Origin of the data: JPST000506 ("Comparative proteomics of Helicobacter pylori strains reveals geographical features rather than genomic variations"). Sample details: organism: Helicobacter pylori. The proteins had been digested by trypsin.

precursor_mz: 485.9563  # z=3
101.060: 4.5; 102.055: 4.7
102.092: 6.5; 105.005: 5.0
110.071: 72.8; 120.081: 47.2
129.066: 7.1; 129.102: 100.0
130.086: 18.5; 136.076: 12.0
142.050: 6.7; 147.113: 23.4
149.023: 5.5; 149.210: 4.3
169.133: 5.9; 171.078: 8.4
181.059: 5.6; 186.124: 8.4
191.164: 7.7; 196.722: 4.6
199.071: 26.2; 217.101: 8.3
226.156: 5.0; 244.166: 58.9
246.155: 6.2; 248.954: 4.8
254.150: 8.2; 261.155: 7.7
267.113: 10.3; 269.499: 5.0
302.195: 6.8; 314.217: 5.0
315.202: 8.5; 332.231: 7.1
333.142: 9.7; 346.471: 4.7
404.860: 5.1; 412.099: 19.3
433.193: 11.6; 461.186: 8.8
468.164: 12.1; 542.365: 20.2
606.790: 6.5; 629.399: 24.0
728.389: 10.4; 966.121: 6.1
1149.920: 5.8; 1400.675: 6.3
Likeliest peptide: KAIEAQSVSPLK(cam)K, weak
Marked peaks: 102.055: E immonium | 129.102: y1-H2O | 130.086: y1-NH3 | 147.113: y1 | 314.217: y2-H2O | 315.202: y5++ | 332.231: y2 | 542.365: y4 | 629.399: y5 | 728.389: b7